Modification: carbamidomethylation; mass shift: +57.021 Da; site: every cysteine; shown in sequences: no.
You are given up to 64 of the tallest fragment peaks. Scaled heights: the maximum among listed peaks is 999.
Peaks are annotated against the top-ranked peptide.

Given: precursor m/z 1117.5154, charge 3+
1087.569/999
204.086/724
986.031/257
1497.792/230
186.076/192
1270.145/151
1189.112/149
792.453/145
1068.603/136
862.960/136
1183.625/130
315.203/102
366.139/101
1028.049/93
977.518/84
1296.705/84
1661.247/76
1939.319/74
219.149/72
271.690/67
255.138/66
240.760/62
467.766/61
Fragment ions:
y7	792.453
y9 +YI	1068.603
y10 +D	1183.625
y11 +L	1296.705
y13 +SN	1497.792
y15^2+ +NI	862.960
a2	219.149
oxonium HexNAc-H2O	186.076
oxonium HexNAc	204.086
oxonium HexHexNAc	366.139
Y0^2+	986.031
Y1^2+	1087.569
Y2^2+	1189.112
Y3^2+	1270.145
Proposed sequence: VFN[+1378.4757]ISNLDYITSSTLRK picked at isotope +1
ID confidence: 90%
PTMs: an N-glycan of composition HexNAc2Hex6 on N3 | Molecular formula: C140H229N25O68 | Bonds covered: 6 of 16 | Taxon: Chaetomium thermophilum | Observed mass: 3349.524 Da (M+1 peak)

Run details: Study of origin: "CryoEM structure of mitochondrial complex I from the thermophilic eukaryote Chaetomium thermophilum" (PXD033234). Taxon: Thermochaetoides thermophila. Sample conditions: material: purified mitochondrial complex I. The protease used was trypsin. Run on Orbitrap Fusion Lumos, fragmented with HCD.